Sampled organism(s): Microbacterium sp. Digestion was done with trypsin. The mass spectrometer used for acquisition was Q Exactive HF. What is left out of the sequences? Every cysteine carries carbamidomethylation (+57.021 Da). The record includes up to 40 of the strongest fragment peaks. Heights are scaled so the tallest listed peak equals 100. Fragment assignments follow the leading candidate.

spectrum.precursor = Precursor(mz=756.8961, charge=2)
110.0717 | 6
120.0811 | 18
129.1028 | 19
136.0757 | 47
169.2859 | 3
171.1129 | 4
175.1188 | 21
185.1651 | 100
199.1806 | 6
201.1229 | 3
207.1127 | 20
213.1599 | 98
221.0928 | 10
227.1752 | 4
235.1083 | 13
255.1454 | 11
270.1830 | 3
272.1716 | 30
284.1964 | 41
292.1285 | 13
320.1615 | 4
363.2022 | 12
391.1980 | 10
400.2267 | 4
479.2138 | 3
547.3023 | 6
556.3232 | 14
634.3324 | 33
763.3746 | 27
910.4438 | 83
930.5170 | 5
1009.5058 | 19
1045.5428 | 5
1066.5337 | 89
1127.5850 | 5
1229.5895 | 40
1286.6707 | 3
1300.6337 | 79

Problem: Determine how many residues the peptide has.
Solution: Peptide length = 13 residues.

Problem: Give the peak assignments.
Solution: y1 +R = 175.1188; y2 +P = 272.1716; y3 +Q = 400.2267; y4 +F = 547.3023; y5 +S = 634.3324; y6 +E = 763.3746; y7 +F = 910.4438; y8 +V = 1009.5058; y9 +G = 1066.5337; y10 +Y = 1229.5895; y11 +A = 1300.6337; b2 +IV = 213.1599; b3 +A = 284.1964; y2-NH3 = 255.1454; a2 = 185.1651; internal-VA = 171.1129; internal-AY-CO = 207.1127; internal-YG = 221.0928; internal-AY = 235.1083; internal-AYG = 292.1285; internal-YGV = 320.1615; internal-VAYG = 391.1980; imm(F) = 120.0811; imm(Y) = 136.0757

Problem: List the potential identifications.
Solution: IVAYGVFESFQPR
Chance of being right: 0.99
Could also be: -